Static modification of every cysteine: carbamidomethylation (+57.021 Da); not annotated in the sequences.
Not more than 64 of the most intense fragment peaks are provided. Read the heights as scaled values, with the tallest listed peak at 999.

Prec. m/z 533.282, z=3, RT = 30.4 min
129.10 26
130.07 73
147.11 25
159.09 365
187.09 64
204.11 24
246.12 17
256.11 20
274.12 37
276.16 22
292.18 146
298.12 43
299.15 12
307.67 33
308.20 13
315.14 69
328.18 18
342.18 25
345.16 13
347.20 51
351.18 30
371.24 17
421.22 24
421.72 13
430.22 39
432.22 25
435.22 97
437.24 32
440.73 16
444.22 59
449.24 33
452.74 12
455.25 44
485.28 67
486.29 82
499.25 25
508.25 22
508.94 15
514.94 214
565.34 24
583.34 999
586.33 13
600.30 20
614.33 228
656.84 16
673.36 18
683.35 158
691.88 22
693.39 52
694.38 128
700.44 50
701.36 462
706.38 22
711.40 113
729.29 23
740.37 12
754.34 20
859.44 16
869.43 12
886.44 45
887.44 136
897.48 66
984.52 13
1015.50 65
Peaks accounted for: y1-H2O at 129.10, y1 at 147.11, imm. W at 159.09, int(SW-CO) at 246.12, int(SW-H2O) at 256.11, int(SW) at 274.12, y2 at 276.16, y5^2 at 292.18, b5-NH3^2 at 299.15, b5^2 at 307.67, int(PPI) at 308.20, int(WQ) at 315.14, b6-H2O^2 at 342.18, y6-H2O^2 at 347.20, b6^2 at 351.18, b3 at 371.24, b7-H2O^2 at 435.22, int(PPIE) at 437.24, y7-NH3^2 at 440.73, b7^2 at 444.22, y7^2 at 449.24, b4 at 485.28, y4 at 486.29, b8-H2O^2 at 499.25, b8^2 at 508.25, y5-H2O at 565.34, y5 at 583.34, a5 at 586.33, b5 at 614.33, a6 at 673.36, b6-H2O at 683.35, y6-H2O at 693.39, y6-NH3 at 694.38, b6 at 701.36, y6 at 711.40, a7 at 859.44, b7-H2O at 869.43, b7 at 887.44, y7 at 897.48, y8 at 984.52, b8 at 1015.50
Leading candidate: RLTNESWQPPIEK [very high, 99%]
Chemical formula: C71H112N20O22
Explained intensity: 82%
Observed mass: 1596.824 Da

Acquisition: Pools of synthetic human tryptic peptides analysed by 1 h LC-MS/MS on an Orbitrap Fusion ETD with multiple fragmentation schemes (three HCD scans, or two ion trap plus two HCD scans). Conditions of this sample: run type: standard. Fragmentation used: HCD. Sample: chemically synthesised peptides.